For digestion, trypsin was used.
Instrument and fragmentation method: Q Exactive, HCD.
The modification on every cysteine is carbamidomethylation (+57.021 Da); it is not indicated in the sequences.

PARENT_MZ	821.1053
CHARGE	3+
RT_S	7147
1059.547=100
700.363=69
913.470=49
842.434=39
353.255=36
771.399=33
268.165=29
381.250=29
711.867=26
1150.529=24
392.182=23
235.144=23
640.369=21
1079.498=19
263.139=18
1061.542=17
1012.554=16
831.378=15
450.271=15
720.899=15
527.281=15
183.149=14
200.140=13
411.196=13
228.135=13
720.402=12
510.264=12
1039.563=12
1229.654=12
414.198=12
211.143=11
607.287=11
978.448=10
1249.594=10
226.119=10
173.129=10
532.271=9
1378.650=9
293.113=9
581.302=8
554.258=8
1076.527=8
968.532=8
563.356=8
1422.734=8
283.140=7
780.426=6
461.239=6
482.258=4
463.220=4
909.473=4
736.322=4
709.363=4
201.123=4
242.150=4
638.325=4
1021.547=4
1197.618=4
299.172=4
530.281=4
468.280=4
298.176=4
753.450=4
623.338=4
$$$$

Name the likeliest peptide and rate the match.
#1 NIADLILSAGAPGAGGAVAAAPAAGGEAK (confidence 99%)

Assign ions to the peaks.
700.363 (y8) | 913.470 (y11) | 842.434 (y10) | 771.399 (y9) | 711.867 (y18²⁺) | 640.369 (b6) | 1012.554 (y12) | 527.281 (b5) | 200.140 (a2) | 411.196 (PGAGGA internal) | 228.135 (b2) | 510.264 (b5-NH3) | 1039.563 (b11) | 414.198 (b4) | 226.119 (GAP internal) | 532.271 (y6) | 968.532 (b10) | 1422.734 (y18) | 283.140 (GAPG internal) | 461.239 (y5) | 201.123 (y2-NH3) | 242.150 (AVA internal) | 1197.618 (y15) | 299.172 (b3) | 753.450 (b7) | 623.338 (b6-NH3)

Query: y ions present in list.
y5, y6, y8, y9, y10, y11, y12, y15 and y18.

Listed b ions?
b2, b3, b4, b5, b6, b7, b10 and b11.

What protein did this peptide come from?
Large ribosomal subunit protein P1 (NEMVEDRAFT_v1g186829, A7S837), residues 55 to 83.